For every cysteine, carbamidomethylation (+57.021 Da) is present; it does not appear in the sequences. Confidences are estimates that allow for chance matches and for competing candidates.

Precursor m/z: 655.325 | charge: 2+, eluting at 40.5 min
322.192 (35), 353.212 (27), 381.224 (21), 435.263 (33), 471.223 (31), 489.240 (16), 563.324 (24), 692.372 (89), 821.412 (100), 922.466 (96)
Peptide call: (pyro)-QYLTEEQIFR, 0.99
Mods: cyclisation to pyroglutamate on the N-terminus | Calculated mass: 1308.6350 Da | Share of listed intensity explained: 83% | Backbone bonds with an ion: 5 of 9 | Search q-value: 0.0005 | Precursor neutral mass: 1308.635 Da
Ions assigned: 322.19 is y2 | 471.22 is b4-H2O | 489.24 is b4 | 563.32 is y4 | 692.37 is y5 | 821.41 is y6 | 922.47 is y7

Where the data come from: Source species: Arabidopsis thaliana. Recorded for this sample: strain: Col-0; time: 2.5 weeks growth; medium: soil, 16 hour photoperiod. Digested with trypsin. Source instrument: Q Exactive.